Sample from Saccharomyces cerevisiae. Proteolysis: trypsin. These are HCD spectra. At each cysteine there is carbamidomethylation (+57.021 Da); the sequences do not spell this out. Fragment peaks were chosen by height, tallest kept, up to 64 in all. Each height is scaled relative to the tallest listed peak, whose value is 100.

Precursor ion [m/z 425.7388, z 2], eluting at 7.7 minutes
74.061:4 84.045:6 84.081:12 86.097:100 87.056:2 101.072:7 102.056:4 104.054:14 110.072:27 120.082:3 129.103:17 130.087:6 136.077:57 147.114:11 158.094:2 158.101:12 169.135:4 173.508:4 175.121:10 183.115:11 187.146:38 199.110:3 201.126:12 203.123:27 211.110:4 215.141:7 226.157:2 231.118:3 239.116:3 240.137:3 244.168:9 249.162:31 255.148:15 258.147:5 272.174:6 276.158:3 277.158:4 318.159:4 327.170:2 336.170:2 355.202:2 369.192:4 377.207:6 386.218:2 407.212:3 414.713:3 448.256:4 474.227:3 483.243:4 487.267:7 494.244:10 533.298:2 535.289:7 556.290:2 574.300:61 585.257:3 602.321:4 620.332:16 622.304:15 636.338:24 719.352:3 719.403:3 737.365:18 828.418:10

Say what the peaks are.
175.121,y1 +R
448.256,y4 +SSV
535.289,y5 +S
636.338,y6 +T
215.141,b2 +TL
158.094,y1-NH3
74.061,a1
187.146,a2
86.097,imm L/I

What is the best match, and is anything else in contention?
TLTSSSVR (prob. 95%)

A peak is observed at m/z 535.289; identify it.
m/z 535.289 represents y5, namely the last 5 residues (SSSVR), charge 1+.

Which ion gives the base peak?
m/z 86.097, ion imm L/I, the immonium ion of leucine or isoleucine.

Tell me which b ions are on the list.
b2.